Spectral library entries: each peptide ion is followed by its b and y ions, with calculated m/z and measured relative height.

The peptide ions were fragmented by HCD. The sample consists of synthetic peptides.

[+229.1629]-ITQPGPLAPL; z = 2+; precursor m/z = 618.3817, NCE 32
1007.609 [0.390] b8
936.572 [0.160] b7
726.435 [0.360] b5
664.403 [0.010] y7
572.361 [0.350] b3
444.302 [0.030] b2
343.254 [0.050] b1
300.192 [0.080] y3
229.155 [1.000] y2

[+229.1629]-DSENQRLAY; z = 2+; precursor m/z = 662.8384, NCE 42
980.480 [0.830] y8
959.474 [0.040] b6
893.448 [0.060] y7
803.373 [0.500] b5
764.405 [0.240] y6
675.315 [0.840] b4
650.362 [0.100] y5
572.301 [0.070] b8++
561.272 [1.000] b3
536.783 [0.060] b7++
522.303 [0.100] y4
480.241 [0.390] b6++
432.229 [0.460] b2
345.197 [0.640] b1
253.118 [0.130] y2
182.081 [0.310] y1

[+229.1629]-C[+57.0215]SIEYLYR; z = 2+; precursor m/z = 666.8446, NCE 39
1158.570 [0.070] b7
995.507 [0.230] b6
943.488 [0.180] y7
882.423 [0.700] b5
856.456 [0.070] y6
743.372 [0.060] y5
719.360 [1.000] b4
614.330 [0.380] y4
590.317 [0.240] b3
477.233 [0.200] b2
451.266 [0.050] y3
390.201 [0.200] b1
338.182 [0.110] y2
175.119 [0.720] y1

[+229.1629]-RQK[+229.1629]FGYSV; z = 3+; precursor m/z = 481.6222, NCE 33
663.390 [0.261] b7++
619.874 [0.413] b6++
538.342 [0.348] b5++
509.832 [0.065] b4++
436.298 [0.087] b3++
386.271 [0.087] b1
368.182 [0.065] y3
257.669 [0.087] b2++
205.118 [1.000] y2
193.639 [0.217] b1++
118.086 [0.478] y1

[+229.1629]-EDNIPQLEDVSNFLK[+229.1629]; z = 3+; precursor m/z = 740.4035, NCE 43
1283.632 [0.050] b9
1180.641 [0.020] y8
1168.605 [0.020] b8
1051.599 [0.020] y7
1039.562 [0.020] b7
936.572 [0.030] y6
926.478 [0.240] b6
837.503 [0.200] y5
798.419 [0.040] b5
750.471 [0.120] y4
701.367 [0.940] b4
636.428 [0.180] y3
588.283 [1.000] b3
489.360 [0.460] y2
474.240 [0.330] b2
376.276 [0.550] y1
359.213 [0.060] b1

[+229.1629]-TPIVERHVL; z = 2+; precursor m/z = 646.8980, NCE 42
962.578 [0.990] y8
925.567 [0.040] b6
865.525 [0.110] y7
769.466 [0.250] b5
752.441 [0.150] y6
653.373 [0.100] y5
640.423 [0.270] b4
581.351 [0.070] b8++
541.355 [0.330] b3
531.817 [0.110] b7++
524.330 [0.270] y4
463.287 [0.290] b6++
368.229 [0.210] y3
331.218 [1.000] b1
231.170 [0.100] y2